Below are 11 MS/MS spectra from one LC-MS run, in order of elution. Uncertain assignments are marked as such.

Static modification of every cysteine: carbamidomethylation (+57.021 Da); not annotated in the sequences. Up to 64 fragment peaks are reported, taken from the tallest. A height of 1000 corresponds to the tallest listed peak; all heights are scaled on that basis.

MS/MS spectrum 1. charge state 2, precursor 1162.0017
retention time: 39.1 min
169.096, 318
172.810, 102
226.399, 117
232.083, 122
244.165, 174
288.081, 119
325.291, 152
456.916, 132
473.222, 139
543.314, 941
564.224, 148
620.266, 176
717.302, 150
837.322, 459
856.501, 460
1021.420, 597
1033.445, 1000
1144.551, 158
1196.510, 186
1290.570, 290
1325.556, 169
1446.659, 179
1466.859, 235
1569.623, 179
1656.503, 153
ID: PALPSCKEDEYPVGSECCPK (fairly confident, 90%)
Mass error: -3.4 ppm; Matched intensity: 51%; Protein match: Tumor necrosis factor receptor superfamily member 14 (TNFRSF14, Q92956)
Identified fragments:
y9 1033.445
y17++ 1021.420
y7 837.322
b2 169.096
b11 1290.570
y10 1196.510
y13 1569.623
y2 244.165
y11 1325.556
y4 564.224

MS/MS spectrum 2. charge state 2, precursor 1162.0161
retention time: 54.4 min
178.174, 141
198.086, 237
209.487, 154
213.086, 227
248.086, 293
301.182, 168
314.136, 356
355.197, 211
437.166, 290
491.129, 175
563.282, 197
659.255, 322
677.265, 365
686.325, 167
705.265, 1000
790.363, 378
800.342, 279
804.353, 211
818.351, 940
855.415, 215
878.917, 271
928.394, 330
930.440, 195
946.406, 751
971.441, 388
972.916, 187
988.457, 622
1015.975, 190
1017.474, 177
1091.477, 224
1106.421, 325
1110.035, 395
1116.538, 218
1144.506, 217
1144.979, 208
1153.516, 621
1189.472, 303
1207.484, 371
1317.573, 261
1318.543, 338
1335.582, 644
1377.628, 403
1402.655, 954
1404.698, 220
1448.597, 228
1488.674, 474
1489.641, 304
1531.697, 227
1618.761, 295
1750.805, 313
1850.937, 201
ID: ESGYMHIQCTKPDTVGSALND (fairly confident, 90%)
Mass error: -3.4 ppm; Matched intensity: 57%; Protein match: Epoxide hydrolase 1 (EPHX1, P07099)
Identified fragments:
b6 705.265
b7 818.351
b8 946.406
b11 1335.582
y10 988.457
p-NH3++ 1153.516
y14-NH3 1488.674
y13 1377.628
y10-NH3 971.441
b10 1207.484
a6 677.265
internal PDT 314.136
b11-NH3 1318.543
b8-H2O 928.394
b10-H2O 1189.472
y15 1618.761
y2 248.086
b4 437.166
b7-H2O 800.342
b11-H2O 1317.573
internal PD 213.086
y11 1116.538

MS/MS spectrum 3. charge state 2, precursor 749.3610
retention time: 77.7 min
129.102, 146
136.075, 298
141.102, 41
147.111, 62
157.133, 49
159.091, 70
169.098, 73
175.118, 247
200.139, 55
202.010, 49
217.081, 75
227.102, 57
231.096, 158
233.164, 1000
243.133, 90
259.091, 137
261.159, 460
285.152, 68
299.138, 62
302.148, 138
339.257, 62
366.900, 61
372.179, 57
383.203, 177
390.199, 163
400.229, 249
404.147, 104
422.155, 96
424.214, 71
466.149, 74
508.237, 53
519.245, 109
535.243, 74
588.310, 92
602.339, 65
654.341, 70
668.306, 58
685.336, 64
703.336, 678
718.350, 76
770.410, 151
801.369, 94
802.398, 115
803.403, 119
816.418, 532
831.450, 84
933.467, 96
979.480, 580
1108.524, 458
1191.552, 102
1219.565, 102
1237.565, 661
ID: FLEEYLS[Formyl]STPQR (leaning, 80%); FLEEYLSS[Formyl]TPQR (doubtful, 5%)
Positional isomers that this scan does not fully resolve.
Protein match: Dolichyl-diphosphooligosaccharide--protein glycosyltransferase subunit DAD1 (DAD1, P61803)
Identified fragments, taking the likeliest candidate:
a2 233.164
y6 703.336
y10 1237.565
y8 979.480
y7 816.418
b2 261.159
y9 1108.524
imm(Y) 136.075
y3 400.229
y1 175.118
y3-NH3 383.203
b3 390.199
internal EE-CO 231.096
internal EE 259.091
b4 519.245
y10-H2O 1219.565
internal EEY 422.155
y5 588.310
internal LE 243.133

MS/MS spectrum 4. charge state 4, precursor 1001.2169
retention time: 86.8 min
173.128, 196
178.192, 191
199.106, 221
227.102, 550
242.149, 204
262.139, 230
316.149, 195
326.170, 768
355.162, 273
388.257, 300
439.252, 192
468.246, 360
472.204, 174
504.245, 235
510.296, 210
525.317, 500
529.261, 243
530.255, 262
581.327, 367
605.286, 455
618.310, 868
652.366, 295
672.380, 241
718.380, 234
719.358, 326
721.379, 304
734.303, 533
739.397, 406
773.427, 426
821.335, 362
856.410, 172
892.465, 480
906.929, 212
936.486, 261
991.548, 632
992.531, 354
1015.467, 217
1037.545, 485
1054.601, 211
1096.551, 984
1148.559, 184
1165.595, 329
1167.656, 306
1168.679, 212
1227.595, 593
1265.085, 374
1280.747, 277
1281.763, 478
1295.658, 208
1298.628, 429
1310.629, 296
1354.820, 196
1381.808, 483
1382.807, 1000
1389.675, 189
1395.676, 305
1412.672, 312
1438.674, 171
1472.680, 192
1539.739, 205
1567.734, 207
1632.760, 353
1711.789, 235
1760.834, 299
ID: AAPEVLASPEQYTDPSSSAVSTTGSGDTEQTYTFHGALK at M+1 (fairly confident, 90%)
Matched intensity: 41%; Protein match: Transmembrane protein 72 (TMEM72, A0PK05)
Identified fragments:
internal PEV 326.170
internal PEQYTD 734.303
y5 525.317
y9 1037.545
y7 773.427
b8 739.397
y25++ 1265.085
b6 581.327
b5 468.246
y10 1165.595
y12 1395.676
b8-H2O 721.379
y4 388.257
y38+++ 1310.629
b7 652.366
internal PEQ 355.162
y8 936.486
internal PSSSAV 529.261
y6 672.380
y13+++ 504.245
y16 1711.789
y17++ 906.929
y14 1567.734
internal GAL 242.149
internal PEVL 439.252
b14 1472.680
y10-NH3 1148.559
y16++ 856.410

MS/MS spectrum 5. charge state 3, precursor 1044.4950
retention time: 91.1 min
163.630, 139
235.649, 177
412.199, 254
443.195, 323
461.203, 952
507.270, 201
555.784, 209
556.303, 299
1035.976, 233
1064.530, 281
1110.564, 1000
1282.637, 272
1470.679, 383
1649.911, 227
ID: EYSETEKEAPWQIQETAPPSSWPQVGR at M+1 (tentative, 60%)
Identified fragments:
y10 1110.564
y12 1282.637
internal PWQ 412.199
y10++ 555.784
y9++ 507.270

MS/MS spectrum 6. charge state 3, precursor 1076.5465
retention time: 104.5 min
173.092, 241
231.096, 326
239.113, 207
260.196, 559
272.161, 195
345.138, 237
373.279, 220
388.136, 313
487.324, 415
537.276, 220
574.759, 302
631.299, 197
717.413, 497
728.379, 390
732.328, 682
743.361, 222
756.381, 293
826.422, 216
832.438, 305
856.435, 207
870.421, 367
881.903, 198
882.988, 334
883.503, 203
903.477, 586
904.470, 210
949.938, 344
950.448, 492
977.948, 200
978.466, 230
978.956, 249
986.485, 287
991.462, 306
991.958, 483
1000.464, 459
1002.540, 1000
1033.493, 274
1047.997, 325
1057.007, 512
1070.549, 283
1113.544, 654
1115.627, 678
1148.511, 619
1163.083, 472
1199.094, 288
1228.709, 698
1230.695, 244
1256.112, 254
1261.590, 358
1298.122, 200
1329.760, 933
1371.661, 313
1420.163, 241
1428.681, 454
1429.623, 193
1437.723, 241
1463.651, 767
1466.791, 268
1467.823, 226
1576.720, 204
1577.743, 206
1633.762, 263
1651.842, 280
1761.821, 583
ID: TAVID[Dehydrated]HHNYDISDLGQHTLIVADTENLLK (fairly confident, 85%)
Mass error: -2.5 ppm; Matched intensity: 75%; Protein match: Dolichyl-diphosphooligosaccharide--protein glycosyltransferase 48 kDa subunit (DDOST, P39656)
Identified fragments:
y9 1002.540
y12 1329.760
b13 1463.651
y11 1228.709
b13++ 732.328
y10 1115.627
b20++ 1113.544
b10 1148.511
y8 903.477
b16 1761.821
y2 260.196
b19++ 1057.007
y6 717.413
b17++ 13C 950.448
b18-NH3++ 991.958
b21++ 1163.083
b18++ 1000.464
y4 487.324
a7 728.379
b8 870.421
b11 1261.590
b17++ 949.938
y16++ 882.988
internal TE 231.096
b19-H2O++ 1047.997
b18-H2O++ 991.462
y7 832.438
b10++ 574.759
b7 756.381
p-H2O+++ 1070.549
b9 1033.493
b15 1633.762
b23++ 1256.112
b2 173.092
internal TEN 345.138
y3 373.279
internal HT 239.113
b14 1576.720
b24-NH3++ 1298.122
b11++ 631.299
b3 272.161

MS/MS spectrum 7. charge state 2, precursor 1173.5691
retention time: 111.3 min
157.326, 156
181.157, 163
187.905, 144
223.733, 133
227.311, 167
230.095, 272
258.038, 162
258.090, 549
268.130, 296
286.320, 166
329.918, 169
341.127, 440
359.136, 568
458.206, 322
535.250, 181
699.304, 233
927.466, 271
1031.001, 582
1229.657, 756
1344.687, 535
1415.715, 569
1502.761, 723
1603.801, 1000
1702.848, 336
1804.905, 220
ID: GEVPCTVTSAS[Formyl]PLEEATLSELK (tentative, 40%)
Identified fragments:
y15 1603.801
y11 1229.657
y14 1502.761
y19++ 1031.001
y13 1415.715
internal PCT 359.136
internal PC 258.090
y12 1344.687
internal PCT-H2O 341.127
y16 1702.848
internal VPCT 458.206
b3-H2O 268.130
internal PC-CO 230.095

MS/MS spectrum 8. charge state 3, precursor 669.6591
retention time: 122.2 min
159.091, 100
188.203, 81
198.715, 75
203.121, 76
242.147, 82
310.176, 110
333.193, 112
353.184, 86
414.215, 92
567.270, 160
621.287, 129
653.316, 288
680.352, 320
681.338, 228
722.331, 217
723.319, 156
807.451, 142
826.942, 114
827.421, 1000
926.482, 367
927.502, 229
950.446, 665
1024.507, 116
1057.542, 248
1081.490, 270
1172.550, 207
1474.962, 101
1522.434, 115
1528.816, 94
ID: KYDVDTLDMVFLD[Dehydrated]HWK (fairly confident, 85%)
Mass error: -2.6 ppm; Matched intensity: 65%; Protein match: Catechol O-methyltransferase (COMT, P21964)
Identified fragments:
y6 827.421
b8 950.446
y7 926.482
y5 680.352
b9 1081.490
y8 1057.542
b6 722.331
y9 1172.550
y4 567.270
b5 621.287
y2 333.193
imm(W) 159.091
y6++ 414.215

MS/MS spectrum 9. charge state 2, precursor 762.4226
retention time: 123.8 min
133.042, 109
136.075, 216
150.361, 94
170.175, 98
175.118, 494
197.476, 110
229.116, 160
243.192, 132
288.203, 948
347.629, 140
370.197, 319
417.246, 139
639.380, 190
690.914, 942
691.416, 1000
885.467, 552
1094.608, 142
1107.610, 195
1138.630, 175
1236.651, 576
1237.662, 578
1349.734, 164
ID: [Formyl]-DILLRPELEELR (fairly confident, 85%)
Mass error: -3.2 ppm; Matched intensity: 84%; Protein match: NADH-cytochrome b5 reductase 3 (CYB5R3, P00387)
Identified fragments:
y11++ 13C 691.416
y2 288.203
y11++ 690.914
b10 13C 1237.662
b10 1236.651
y7 885.467
y1 175.118
b3 370.197
b9 1107.610
b5 639.380
b11 1349.734
a2 229.116
y3 417.246

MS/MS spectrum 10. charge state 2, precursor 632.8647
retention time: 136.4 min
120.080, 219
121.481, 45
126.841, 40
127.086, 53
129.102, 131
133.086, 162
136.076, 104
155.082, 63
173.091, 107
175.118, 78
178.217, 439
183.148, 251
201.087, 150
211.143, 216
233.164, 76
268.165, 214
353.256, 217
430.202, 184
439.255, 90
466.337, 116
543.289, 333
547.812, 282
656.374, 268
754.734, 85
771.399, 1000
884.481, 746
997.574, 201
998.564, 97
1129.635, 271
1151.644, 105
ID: LGPLLDILAD[Dehydrated]SR (leaning, 70%); LGPLLDILADS[Dehydrated]R (doubtful, 20%)
Positional isomers that this scan does not fully resolve.
Protein match: Mannosyl-oligosaccharide glucosidase (MOGS, Q13724)
Identified fragments, taking the likeliest candidate:
y7 771.399
y8 884.481
y5 543.289
y10++ 547.812
y6 656.374
internal PL-CO 183.148
internal PL 211.143
b3 268.165
y9 997.574
y4 430.202
y11 1151.644
internal PLLD 439.255
y1 175.118
internal GP 155.082
internal GP-CO 127.086

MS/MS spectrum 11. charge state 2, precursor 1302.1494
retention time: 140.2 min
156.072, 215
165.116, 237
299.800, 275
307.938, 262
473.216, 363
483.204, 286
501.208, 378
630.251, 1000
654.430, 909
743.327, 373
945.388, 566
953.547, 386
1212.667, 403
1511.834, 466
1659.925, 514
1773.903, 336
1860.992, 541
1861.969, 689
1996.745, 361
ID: [Formyl]-TFSHELSDFGLESTAGEIPVVAIR (doubtful, 15%); TFS[Formyl]HELSDFGLESTAGEIPVVAIR (doubtful, 15%); T[Formyl]FSHELSDFGLESTAGEIPVVAIR (doubtful, 5%)
Positional isomers that this scan does not fully resolve.
Identified fragments, taking the likeliest candidate:
b5 630.251
y6 654.430
b8 945.388
y18 1860.992
y15 1511.834
b4 501.208
b6 743.327
a4 473.216
y17 1773.903
b4-H2O 483.204

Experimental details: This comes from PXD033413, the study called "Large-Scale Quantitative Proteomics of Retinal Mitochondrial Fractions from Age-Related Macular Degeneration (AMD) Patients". Sample species: Homo sapiens. Experimental condition: material: retinal pigment epithelium, organelle-enriched fraction; clinical group: no AMD (Minnesota Grading System stage 1). Proteins were cut into peptides with trypsin. The mass spectrometer was Orbitrap Fusion Lumos.